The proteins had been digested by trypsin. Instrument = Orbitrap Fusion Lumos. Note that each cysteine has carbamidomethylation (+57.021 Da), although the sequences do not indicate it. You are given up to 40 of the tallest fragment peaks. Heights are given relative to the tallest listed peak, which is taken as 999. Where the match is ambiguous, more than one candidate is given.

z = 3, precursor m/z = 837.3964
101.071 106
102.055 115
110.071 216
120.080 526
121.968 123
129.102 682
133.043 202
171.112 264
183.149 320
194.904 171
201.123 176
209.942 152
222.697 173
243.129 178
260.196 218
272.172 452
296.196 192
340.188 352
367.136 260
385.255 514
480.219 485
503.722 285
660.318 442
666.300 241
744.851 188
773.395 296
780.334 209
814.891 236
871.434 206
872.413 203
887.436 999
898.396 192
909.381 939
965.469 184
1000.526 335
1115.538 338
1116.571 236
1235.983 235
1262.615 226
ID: NDHIWNEPLEFDINICDLPR [very high, 99%]
Modifications: only the fixed ones; Formula: C111H164N30O35S; Matched intensity: 63%; Bonds covered: 14 of 19; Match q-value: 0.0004; Residues the ladder does not order: N1-H3, L9-E10, C16-D17, P19-R20
Peak assignments: 102.055 = imm. E, 110.071 = imm. H, 120.080 = imm. F, 133.043 = imm. C(cam), 272.172 = y2, 340.188 = internal EPL, 367.136 = b3, 385.255 = y3, 480.219 = b4, 503.722 = b8^2, 660.318 = y5, 666.300 = b5, 773.395 = y6, 780.334 = b6, 887.436 = y7, 909.381 = b7, 1000.526 = y8, 1115.538 = y9, 1262.615 = y10